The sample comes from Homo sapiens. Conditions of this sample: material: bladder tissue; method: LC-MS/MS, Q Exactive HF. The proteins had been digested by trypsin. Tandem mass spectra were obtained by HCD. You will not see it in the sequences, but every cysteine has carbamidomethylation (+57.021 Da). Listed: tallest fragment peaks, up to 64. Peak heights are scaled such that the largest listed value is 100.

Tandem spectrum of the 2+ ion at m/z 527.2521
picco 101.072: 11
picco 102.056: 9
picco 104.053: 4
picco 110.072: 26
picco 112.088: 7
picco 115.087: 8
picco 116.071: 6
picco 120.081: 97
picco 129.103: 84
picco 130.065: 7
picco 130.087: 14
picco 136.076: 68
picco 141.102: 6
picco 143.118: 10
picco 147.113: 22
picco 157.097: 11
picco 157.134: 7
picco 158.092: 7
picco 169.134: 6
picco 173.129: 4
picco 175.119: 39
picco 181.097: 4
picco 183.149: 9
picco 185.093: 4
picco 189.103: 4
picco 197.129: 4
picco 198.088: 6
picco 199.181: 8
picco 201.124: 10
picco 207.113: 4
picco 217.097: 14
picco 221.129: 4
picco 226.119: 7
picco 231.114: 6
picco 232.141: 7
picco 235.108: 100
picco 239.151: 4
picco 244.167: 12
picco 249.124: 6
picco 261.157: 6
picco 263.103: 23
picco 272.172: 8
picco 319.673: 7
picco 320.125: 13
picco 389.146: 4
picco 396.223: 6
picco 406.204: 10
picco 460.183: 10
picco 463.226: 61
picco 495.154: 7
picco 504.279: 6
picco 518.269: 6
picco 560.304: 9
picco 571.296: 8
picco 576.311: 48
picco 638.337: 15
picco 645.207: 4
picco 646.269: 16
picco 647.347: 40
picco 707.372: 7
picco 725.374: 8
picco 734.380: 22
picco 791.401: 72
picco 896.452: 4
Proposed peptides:
* N(deam)FGSALGSSGR (99%)
Modified residues: deamidation on N1; Calculated monoisotopic mass: 1052.4887 Da; Matched intensity: 52%; Backbone bonds with an ion: 8 of 10; Protein's organism: Homo sapiens; Measured neutral mass: 1052.490 Da
Annotation: imm. R-NH3 112.088; imm. F 120.081; y1-NH3 158.092; y1 175.119; y2 232.141; a2 235.108; b2 263.103; b3 320.125; b4-H2O 389.146; y4 406.204; b5-H2O 460.183; y5 463.226; y6 576.311; y7 647.347; y8 734.380; y9 791.401